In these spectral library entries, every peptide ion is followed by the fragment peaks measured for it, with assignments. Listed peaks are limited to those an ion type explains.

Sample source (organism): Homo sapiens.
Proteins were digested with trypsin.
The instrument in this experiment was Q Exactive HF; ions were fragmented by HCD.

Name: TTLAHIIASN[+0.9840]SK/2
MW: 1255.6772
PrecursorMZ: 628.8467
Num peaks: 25
101.108 91 Imm-K
110.071 533 Imm-H
129.102 808 y1-H2O
130.086 390 y1-NH3
147.113 365 y1
175.107 169 a2
185.092 153 b2-H2O
203.102 276 b2
216.134 141 y2-H2O
234.144 999 y2
298.176 305 b3-H2O
322.187 190 internal-LAH
349.170 125 y3
435.272 130 internal-LAHI
435.738 127 y8(2+)
496.288 144 a5
507.239 147 y5
524.282 243 b5
620.324 240 y6
637.366 218 b6
733.411 180 y7
750.448 88 b7
821.479 92 b8
870.465 184 y8
941.506 101 y9
Estimated probability: 99%